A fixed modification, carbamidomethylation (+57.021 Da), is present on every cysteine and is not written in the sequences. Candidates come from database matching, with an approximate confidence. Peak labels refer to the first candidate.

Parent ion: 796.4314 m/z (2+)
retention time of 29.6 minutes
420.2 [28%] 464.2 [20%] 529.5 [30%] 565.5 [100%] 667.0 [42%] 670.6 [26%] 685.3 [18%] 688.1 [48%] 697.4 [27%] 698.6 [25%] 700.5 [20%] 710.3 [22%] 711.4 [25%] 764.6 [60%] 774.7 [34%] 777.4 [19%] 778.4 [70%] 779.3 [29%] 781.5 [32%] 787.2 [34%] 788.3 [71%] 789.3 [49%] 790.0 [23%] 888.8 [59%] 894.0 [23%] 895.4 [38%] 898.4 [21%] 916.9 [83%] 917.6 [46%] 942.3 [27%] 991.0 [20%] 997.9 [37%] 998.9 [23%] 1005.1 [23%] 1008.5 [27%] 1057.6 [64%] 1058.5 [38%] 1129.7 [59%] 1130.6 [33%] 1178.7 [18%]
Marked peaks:
b7	697.4
y12^2+	711.4
parent-H2O^2+	787.2
y7	895.4
y8	1008.5
y10	1178.7
Match: GLKDGIILCTLM(ox)NK, 0.90
Chemical formula: C68H122N18O21S2
Theoretical neutral mass: 1590.8473 Da
Share of listed intensity explained: 11%
Backbone bonds with an ion: 4 of 13
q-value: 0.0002
Source protein: Calponin (CNN2, A0A3Q2HEE5)
Organism: Equus caballus
Measured neutral mass: 1590.848 Da

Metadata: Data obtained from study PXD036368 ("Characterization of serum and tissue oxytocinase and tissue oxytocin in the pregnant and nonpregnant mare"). Sample species: Equus caballus. The digestion used trypsin. The mass spectrometer used for acquisition was Orbitrap Fusion. MS2 resolution: low (0.5 m/z tolerance).